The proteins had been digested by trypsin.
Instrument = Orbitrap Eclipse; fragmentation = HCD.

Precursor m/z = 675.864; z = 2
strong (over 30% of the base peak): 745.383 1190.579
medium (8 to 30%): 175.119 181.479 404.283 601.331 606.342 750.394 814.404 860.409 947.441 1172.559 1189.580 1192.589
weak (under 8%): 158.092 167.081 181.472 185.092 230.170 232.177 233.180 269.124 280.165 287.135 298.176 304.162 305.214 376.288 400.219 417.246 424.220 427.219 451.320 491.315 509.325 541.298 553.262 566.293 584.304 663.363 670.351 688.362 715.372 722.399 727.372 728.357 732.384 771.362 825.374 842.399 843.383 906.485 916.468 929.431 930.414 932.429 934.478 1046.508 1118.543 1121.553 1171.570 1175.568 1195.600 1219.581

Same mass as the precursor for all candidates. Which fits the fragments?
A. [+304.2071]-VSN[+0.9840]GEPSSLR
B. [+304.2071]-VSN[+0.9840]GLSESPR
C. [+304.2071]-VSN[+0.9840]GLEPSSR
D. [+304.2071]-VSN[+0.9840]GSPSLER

D, namely [+304.2071]-VSN[+0.9840]GSPSLER. Totals of matched b and y ions: 10 for A, 9 for B, 9 for C and 14 for D.

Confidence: 0.99
Ion assignments: 158.092 y_1-NH3; 167.081 int. SP-H2O; 175.119 y_1; 185.092 int. SP; 280.165 int. PSL-H2O; 287.135 y_2-NH3; 298.176 int. PSL; 304.162 y_2; 305.214 cleaved tag; 376.288 a_1; 400.219 y_3-NH3; 404.283 b_1; 417.246 y_3; 427.219 int. PSLE; 491.315 b_2; 584.304 y_5-NH3; 601.331 y_5; 606.342 b_3; 663.363 b_4; 670.351 y_6-H2O; 688.362 y_6; 722.399 a_5; 727.372 y_7-H2O; 728.357 y_7-NH3; 732.384 b_5-H2O; 745.383 y_7; 750.394 b_5; 842.399 y_8-H2O; 843.383 y_8-NH3; 860.409 y_8; 906.485 a_7; 916.468 b_7-H2O; 929.431 y_9-H2O; 930.414 y_9-NH3; 934.478 b_7; 947.441 y_9